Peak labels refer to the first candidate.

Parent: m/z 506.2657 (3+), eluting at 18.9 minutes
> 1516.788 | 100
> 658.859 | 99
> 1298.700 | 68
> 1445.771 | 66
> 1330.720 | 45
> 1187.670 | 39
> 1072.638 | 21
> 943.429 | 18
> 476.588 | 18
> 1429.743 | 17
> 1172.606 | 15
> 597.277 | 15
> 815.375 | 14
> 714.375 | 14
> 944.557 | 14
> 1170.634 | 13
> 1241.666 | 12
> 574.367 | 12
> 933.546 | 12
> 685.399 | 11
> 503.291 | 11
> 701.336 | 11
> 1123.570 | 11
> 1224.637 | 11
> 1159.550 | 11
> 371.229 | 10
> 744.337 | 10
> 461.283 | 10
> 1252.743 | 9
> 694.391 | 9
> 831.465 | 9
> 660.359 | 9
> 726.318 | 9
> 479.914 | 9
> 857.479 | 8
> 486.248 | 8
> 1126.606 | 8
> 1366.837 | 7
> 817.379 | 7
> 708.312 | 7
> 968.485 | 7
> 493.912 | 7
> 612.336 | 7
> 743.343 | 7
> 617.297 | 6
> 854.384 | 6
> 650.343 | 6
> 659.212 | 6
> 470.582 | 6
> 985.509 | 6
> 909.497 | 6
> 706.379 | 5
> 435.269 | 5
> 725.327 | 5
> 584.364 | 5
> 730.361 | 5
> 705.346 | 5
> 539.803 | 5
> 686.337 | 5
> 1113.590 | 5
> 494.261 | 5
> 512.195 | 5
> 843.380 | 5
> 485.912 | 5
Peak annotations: parent = 1516.79 | y10 2+ = 658.86 | y10-H2O = 1298.70 | y9 = 1187.67 | y8 = 1072.64 | b8 = 943.43 | b7 = 815.38 | y11-H2O 2+ = 714.38 | y7 = 944.56 | y9-NH3 = 1170.63 | y4 = 574.37 | y5-NH3 = 685.40 | internal-KLE = 371.23 | y3 = 461.28 | y6 = 831.47 | internal-EDKL = 486.25 | y10-NH3 2+ = 650.34 | b6 = 686.34
Peptide: AEEDKLEQIKKW (confident)
PTMs: none | Elemental formula: C68H109N17O22 | Precursor error: -11.9 ppm | Explained intensity: 50% | Bonds covered: 8 of 11 | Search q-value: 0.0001 | Protein's organism: Homo sapiens | Precursor neutral mass: 1515.775 Da | Residues the ladder does not order: A1-E2, K10-W12

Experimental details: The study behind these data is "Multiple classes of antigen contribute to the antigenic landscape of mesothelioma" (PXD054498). Derived from Homo sapiens. Recorded for this sample: material: pleural effusion cells; clinical group: epithelioid malignant pleural mesothelioma; extract: HLA class I peptides (W6/32 immunoprecipitation). The workflow contained no protease digestion step. The instrument was Bruker Daltonics timsTOF series.